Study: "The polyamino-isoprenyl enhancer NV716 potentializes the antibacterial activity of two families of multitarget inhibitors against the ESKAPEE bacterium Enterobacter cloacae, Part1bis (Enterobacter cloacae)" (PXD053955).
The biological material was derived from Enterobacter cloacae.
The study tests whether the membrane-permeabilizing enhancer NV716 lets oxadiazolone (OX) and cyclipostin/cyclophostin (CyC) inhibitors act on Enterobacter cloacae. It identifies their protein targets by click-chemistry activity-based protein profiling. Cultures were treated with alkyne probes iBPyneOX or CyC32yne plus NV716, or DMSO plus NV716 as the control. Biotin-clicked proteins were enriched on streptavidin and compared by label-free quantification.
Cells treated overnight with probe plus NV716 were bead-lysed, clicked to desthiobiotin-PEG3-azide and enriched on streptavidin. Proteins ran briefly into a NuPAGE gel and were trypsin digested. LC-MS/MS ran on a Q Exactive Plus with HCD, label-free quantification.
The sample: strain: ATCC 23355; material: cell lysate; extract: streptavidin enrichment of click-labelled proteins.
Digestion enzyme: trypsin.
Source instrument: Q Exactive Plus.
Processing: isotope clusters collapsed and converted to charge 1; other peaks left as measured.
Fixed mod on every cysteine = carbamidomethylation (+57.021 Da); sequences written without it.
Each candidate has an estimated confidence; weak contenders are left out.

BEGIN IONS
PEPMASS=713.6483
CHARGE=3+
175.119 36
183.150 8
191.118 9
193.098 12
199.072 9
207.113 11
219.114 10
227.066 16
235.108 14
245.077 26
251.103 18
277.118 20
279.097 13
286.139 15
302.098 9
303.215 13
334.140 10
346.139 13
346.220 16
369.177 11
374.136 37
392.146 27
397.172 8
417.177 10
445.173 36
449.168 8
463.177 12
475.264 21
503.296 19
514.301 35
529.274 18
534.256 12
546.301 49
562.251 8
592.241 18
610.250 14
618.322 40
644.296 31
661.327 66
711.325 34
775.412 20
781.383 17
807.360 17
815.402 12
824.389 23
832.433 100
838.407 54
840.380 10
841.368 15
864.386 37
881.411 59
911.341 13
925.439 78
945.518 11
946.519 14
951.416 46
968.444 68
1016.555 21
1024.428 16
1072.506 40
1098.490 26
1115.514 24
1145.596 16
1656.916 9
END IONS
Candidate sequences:
- EDFAFEDGLFSGYDAEK(+43.01)R: 90%
Molecular formula: C95H131N23O34; Theoretical neutral mass: 2137.9229 Da; Mass error: +0.1 ppm; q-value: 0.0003; Protein: Formate dehydrogenase-N subunit alpha (fdnG, A0A7H8UGN5); Protein positions: 314-331; Taxon: Enterobacter cloacae
Peak identities: 175.119 y1 | 191.118 internal FA-CO | 207.113 internal FS-CO | 219.114 internal FA | 227.066 b2-H2O | 235.108 internal FS | 245.077 b2 | 251.103 internal YD-CO | 277.118 internal FE | 279.097 internal YD | 286.139 internal DGL | 302.098 internal EDG | 334.140 internal DFA | 346.220 y2 | 374.136 b3-H2O | 392.146 b3 | 445.173 b4-H2O | 449.168 internal FEDG | 463.177 b4 | 475.264 y3 | 529.274 y4-NH3 | 546.301 y4 | 592.241 b5-H2O | 610.250 b5 | 644.296 y5-NH3 | 661.327 y5 | 807.360 y6-NH3 | 824.389 y6 | 864.386 y7-NH3 | 881.411 y7 | 911.341 b8 | 951.416 y8-NH3 | 968.444 y8 | 1024.428 b9 | 1098.490 y9-NH3 | 1115.514 y9